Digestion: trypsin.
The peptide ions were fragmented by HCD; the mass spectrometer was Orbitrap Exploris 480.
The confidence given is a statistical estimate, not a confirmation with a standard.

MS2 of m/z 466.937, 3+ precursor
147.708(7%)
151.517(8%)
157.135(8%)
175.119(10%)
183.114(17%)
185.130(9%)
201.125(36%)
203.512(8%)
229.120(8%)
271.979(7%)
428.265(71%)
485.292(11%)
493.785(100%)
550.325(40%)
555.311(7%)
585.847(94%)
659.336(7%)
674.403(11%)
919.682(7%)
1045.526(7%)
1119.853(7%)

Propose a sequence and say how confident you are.
EVALMGLLSPGRR (0.99)

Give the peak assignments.
175.12 is y1, 485.29 is y4, 428.27 is y8(2+), 493.79 is y9(2+), 550.33 is y10(2+), 585.85 is y11(2+), 229.12 is b2, 201.13 is a2, 157.14 is internal AL-CO, 185.13 is internal AL

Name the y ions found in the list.
y1, y4, y8, y9, y10 and y11.

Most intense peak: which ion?
The signal at m/z 493.785 is annotated y9(2+): the last 9 residues (MGLLSPGRR), charge 2+.

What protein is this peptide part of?
Metal ABC transporter ATP-binding protein (C3Y92_12425, A0A4P6HLV0, Solidesulfovibrio carbinolicus), residues 98 to 110.